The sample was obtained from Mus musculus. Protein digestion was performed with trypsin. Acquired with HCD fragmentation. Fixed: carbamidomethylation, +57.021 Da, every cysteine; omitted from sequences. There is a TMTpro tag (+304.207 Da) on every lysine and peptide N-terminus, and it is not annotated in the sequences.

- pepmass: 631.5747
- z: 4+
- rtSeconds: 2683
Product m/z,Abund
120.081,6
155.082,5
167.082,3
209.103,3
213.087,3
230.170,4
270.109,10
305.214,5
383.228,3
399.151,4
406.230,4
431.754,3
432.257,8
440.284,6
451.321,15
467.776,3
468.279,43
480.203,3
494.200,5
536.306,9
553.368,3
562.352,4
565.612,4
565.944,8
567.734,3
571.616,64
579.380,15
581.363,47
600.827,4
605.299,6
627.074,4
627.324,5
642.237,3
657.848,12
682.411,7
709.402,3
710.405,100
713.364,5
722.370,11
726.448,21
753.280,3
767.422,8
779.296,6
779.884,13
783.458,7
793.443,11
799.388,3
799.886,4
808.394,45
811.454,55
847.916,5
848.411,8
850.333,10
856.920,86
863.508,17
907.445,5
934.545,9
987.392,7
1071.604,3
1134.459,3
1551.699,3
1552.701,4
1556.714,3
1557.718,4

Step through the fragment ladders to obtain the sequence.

With m/z 631.5747 and charge 4+, the precursor has a neutral mass of 2522.270 Da.

For the y series, read from the C-terminus and start from water plus a proton (19.018):
y1 451.321: +432.303 = K(+304.21)
y2 579.380: +128.059 = Q
y3 726.448: +147.068 = F
y4 863.508: +137.060 = H
y5 934.545: +71.037 = A
y6 1071.604: +137.059 = H
Whole peptide (MH+) minus the last y ion: 1451.67 = a stretch of undetermined residues

b series (read from the N-terminus; start 1.007, a proton):
b1 468.279: +467.272 = Y with the terminal +304.21
b2 581.363: +113.084 = L/I
b3 710.405: +129.042 = E
b4 811.454: +101.049 = T

Between the cleavages of b 811.454 and y 1071.604, by the precursor mass: 641.23 = a stretch of undetermined residues

The steps fix YLET[641.23]HAHFQK, where a mass stands for residues that they leave open. Leu and Ile weigh the same, so both are written L.

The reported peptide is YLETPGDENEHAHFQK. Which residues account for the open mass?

Gap 641.23 -> PGDENE (641.229)
Its calculated mass is 2522.269 Da, and the precursor gives 2522.270.

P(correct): 99%
Peak labels: immonium F (120.081); int. PG (155.082); int. HA (209.103); int. PGD (270.109); cleaved tag (305.214); int. PGDE (399.151); y4(2+) (432.257); a1 (440.284); y1 (451.321); y5(2+) (467.776); b1 (468.279); y6(2+) (536.306); a2 (553.368); y2-NH3 (562.352); y12(3+) (571.616); y2 (579.380); b2 (581.363); y7(2+) (600.827); y13(3+) (605.299); p-H2O(4+) (627.074); p-NH3(4+) (627.324); int. PGDENE (642.237); y8(2+) (657.848); a3 (682.411); b3 (710.405); y9-H2O(2+) (713.364); y9(2+) (722.370); y3 (726.448); y10(2+) (779.884); a4 (783.458); b4-H2O (793.443); y11-H2O(2+) (799.388); y11-NH3(2+) (799.886); y11(2+) (808.394); b4 (811.454); y12-H2O(2+) (847.916); y12-NH3(2+) (848.411); y12(2+) (856.920); y4 (863.508); y13(2+) (907.445); y5 (934.545); y6 (1071.604)